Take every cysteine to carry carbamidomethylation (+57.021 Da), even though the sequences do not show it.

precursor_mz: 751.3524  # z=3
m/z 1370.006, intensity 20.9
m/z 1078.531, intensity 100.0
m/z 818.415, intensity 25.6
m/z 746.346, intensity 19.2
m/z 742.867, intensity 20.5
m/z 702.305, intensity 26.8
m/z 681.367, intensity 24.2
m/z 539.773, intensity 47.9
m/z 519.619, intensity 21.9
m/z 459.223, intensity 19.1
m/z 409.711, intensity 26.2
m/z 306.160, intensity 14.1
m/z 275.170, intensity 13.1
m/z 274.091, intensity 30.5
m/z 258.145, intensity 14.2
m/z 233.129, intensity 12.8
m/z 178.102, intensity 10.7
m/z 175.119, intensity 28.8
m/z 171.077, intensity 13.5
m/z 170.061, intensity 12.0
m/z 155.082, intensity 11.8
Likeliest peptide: KGGSEENLCAQPYHEIYTR
Assignment confidence: strong
Error: +1.1 ppm
From protein: Lymphocyte antigen 75 (Ly75, Q60767)
Interpreted peaks: y1 175.12; y6^2+ 409.71; b5 459.22; y8^2+ 539.77; b7 702.31; y6 818.42; y8 1078.53

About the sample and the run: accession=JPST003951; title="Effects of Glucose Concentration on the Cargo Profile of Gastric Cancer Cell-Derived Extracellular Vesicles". The analysed material came from Mus musculus. Protein cleavage by trypsin. Acquired on Q Exactive.